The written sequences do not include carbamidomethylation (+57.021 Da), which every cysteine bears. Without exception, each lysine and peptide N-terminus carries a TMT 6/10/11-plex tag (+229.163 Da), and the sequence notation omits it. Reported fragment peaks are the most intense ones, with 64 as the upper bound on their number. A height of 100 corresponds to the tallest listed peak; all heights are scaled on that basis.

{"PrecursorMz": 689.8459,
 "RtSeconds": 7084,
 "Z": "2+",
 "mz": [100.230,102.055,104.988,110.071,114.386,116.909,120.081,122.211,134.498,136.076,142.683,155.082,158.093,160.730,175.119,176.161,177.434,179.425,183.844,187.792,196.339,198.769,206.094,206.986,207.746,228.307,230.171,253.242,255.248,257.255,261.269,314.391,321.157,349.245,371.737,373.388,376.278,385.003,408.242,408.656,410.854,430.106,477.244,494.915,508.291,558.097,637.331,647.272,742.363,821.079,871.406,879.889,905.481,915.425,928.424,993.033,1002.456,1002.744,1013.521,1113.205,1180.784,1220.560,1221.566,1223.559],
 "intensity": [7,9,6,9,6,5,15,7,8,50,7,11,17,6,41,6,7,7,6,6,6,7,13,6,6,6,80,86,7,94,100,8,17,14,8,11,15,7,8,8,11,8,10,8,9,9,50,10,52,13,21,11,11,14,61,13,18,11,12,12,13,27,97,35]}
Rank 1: FSYDEGIYR [very high]
PTMs: only the fixed ones | Calculated monoisotopic mass: 1377.6768 Da | Precursor mass error: +0.3 ppm | Intensity explained: 36% | Cleavages seen: 6 of 8 | From protein: Uncharacterized protein (MGAL_10B054671, A0A8B6E647) | Protein positions: 1760-1768 | Order taken from the database: Y3-D4, I7-Y8
Explained peaks: 102.06 immonium E, 120.08 immonium F, 136.08 immonium Y, 158.09 y1-NH3, 175.12 y1, 230.17 whole tag, 321.16 y2-NH3, 349.25 a1, 508.29 y4, 637.33 y5, 742.36 b4, 871.41 b5, 915.43 y7, 928.42 b6, 1002.46 y8

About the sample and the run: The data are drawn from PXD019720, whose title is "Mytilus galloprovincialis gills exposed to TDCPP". Source species: Mytilus galloprovincialis. The sample: run type: fraction series; material: gills; mixed conditions: control, solvent control (acetone) and TDCPP 10 µg/L at 7 and 28 days; extract: high pH reversed-phase peptide fraction; fraction: fraction 3. Protease for the digest: trypsin. Instrument | LTQ Orbitrap Elite.